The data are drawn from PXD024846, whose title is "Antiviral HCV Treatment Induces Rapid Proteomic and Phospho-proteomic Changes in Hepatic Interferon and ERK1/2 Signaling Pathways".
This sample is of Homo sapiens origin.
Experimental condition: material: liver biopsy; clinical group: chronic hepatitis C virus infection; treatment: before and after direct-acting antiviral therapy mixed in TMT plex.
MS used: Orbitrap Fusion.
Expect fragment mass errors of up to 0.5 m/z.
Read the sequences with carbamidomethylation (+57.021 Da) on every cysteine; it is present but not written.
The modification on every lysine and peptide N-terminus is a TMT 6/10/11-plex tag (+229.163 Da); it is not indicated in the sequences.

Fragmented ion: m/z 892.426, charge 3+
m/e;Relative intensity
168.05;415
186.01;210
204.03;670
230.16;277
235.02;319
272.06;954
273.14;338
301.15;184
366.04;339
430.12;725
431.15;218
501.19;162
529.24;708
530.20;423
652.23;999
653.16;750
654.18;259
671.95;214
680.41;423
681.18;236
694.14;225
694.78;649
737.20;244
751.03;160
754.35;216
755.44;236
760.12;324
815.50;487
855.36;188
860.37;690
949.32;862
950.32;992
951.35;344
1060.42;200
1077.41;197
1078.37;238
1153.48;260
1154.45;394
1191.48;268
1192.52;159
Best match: unassigned
Precursor neutral mass: 2674.256 Da